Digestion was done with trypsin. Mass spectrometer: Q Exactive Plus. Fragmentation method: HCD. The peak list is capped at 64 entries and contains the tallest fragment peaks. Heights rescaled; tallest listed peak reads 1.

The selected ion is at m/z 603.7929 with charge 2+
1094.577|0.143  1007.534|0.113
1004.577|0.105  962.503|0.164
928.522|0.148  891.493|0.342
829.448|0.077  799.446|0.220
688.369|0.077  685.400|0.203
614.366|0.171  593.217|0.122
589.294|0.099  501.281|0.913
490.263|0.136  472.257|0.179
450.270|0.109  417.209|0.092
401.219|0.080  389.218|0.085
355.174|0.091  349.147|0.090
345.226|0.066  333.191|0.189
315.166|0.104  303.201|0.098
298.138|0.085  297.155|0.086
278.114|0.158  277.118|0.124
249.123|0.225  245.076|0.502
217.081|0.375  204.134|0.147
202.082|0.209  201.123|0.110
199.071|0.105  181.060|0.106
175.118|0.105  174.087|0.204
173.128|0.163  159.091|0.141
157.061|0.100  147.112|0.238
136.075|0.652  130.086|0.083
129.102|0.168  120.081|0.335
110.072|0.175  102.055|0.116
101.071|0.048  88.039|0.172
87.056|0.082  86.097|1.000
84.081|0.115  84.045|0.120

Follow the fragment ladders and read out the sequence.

Precursor m/z = 603.7929, charge = 2+, neutral mass = 1205.571 Da.

Reading from the C-terminal end, the y series starts at water plus a proton (19.018):
y1 147.112: +128.094 = K
y2 333.191: +186.079 = W
y4 501.281: +168.090 = a gap that could be A + P
y5 614.366: +113.085 = L/I
y6 685.400: +71.034 = A
y7 799.446: +114.046 = N
y8 962.503: +163.057 = Y
Last y ion to MH+: 244.08 = a gap that could be D + E, or M(+15.99) + P

b ladder as read from the N-terminus, with a proton (1.007) as the base:
b2 245.076: +244.069 = a gap that could be D + E, or M(+15.99) + P
b? 593.217: +348.141 = an unassigned stretch

What the steps support is [gap 244.069]YNAL[gap 168.090]WK; they leave the rest open. Leu and Ile weigh the same, so both are written L.

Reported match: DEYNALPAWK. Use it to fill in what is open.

DE accounts for the 244.069 gap (calc. 244.070).
PA accounts for the 168.090 gap (calc. 168.090).
The whole peptide comes to 1205.572 Da, against 1205.571 measured.

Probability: 0.99
Peak annotations:
147.112: y1
333.191: y2
501.281: y4
614.366: y5
685.400: y6
799.446: y7
962.503: y8
245.076: b2
593.217: b5
129.102: y1-H2O
130.086: y1-NH3
88.039: a1
217.081: a2
278.114: internal YN
349.147: internal YNA
355.174: internal PAW
84.045: immonium E-H2O
84.081: immonium K-NH3
86.097: immonium L/I
87.056: immonium N
102.055: immonium E
136.075: immonium Y
159.091: immonium W